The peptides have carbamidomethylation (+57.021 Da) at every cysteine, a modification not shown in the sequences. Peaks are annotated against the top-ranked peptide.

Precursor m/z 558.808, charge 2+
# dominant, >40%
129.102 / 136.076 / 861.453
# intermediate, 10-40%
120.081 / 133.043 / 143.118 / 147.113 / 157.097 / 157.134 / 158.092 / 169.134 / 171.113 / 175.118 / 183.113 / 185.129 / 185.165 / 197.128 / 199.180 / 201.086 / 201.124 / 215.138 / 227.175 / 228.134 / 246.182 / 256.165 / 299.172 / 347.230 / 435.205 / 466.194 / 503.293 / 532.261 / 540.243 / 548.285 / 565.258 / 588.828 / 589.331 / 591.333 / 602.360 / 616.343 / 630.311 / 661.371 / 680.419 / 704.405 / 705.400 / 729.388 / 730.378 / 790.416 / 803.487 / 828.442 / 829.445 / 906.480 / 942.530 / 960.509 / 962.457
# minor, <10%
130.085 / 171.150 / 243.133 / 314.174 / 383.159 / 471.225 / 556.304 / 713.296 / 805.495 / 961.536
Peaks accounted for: 129.102 a2; 861.453 y7; 157.097 b2; 548.285 y4; 790.416 y6; 661.371 y5; 147.113 y1; 435.205 y3; 256.165 b3; 133.043 immonium C(cam); 960.509 y8; 130.085 y1-NH3
ID: GVVAEILCQK 99%
Monoisotopic mass: 1115.6009 Da
Intensity explained: 23%
Bonds covered: 7 of 9
Protein's organism: Legionella pneumophila

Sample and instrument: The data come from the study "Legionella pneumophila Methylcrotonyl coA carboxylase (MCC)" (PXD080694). Species in the dataset: Legionella pneumophila subsp. pneumophila and Legionella pneumophila subsp. pneumophila str. Philadelphia 1. Experimental condition: strain: Philadelphia 1 (ATCC 33152); extract: StrepXT affinity purification, SDS-PAGE gel band. The sample was digested using trypsin. Instrument: Orbitrap Exploris 240.